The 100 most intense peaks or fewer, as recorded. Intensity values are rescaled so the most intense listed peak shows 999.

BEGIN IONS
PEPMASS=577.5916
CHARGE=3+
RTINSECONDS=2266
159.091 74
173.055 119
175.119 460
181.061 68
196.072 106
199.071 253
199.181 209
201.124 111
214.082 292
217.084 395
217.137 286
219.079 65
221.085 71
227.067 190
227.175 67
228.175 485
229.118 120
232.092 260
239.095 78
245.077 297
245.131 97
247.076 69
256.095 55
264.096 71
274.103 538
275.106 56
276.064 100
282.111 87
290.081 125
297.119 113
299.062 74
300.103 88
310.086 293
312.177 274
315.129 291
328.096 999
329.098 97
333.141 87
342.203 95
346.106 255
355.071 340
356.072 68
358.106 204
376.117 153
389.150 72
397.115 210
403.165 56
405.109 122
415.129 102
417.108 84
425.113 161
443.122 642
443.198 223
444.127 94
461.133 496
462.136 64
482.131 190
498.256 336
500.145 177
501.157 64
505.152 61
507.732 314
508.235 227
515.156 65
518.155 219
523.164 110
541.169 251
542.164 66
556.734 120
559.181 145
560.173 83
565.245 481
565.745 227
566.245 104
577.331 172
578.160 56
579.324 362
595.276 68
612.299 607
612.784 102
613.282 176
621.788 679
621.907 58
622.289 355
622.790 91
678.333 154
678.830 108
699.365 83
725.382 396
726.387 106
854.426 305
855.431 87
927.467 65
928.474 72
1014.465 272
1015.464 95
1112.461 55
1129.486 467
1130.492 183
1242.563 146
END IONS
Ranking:
1. EDMILDC[Carbamidomethyl]ELNWHR	confident, 99%
Chemical formula: C73H111N21O24S2; Theoretical neutral mass: 1729.7552 Da; Error: -1.3 ppm; Matched intensity: 43%; Bond coverage: 11 of 12; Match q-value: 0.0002; Source protein: Izumo sperm-oocyte fusion 1 (IZUMO1, A0A3Q2KUM8); Residues: 176-188; Precursor neutral mass: 1729.753 Da
Annotated peaks:
159.091 → imm(W)
175.119 → y1
217.084 → a2
227.067 → b2-18
245.077 → b2
312.177 → y2
342.203 → internal-ILD
358.106 → b3-18
376.117 → b3
389.150 → internal-LDC[Carbamidomethyl]
403.165 → internal-C[Carbamidomethyl]EL
405.109 → internal-DC[Carbamidomethyl]E
498.256 → y3
507.732 → y7(2+)
508.235 → y7(2+)+i
556.734 → y8-17(2+)
565.245 → y8(2+)
565.745 → y8(2+)+i
566.245 → y8(2+)+2i
595.276 → y4-17
612.299 → y4
612.784 → y9-18(2+)
621.788 → y9(2+)
622.289 → y9(2+)+i
622.790 → y9(2+)+2i
678.333 → y10(2+)
678.830 → y10(2+)+i
725.382 → y5
726.387 → y5+i
854.426 → y6
855.431 → y6+i
1014.465 → y7
1015.464 → y7+i
1112.461 → y8-17
1129.486 → y8
1130.492 → y8+i
1242.563 → y9

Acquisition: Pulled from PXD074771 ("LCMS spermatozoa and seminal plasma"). The origin of the sample is Equus caballus. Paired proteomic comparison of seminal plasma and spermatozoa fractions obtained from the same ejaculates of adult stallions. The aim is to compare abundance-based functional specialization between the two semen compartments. Sample conditions: material: spermatozoa (semen pellet). The protein sample was treated with trypsin for digestion. Acquisition: HCD on Q Exactive HF.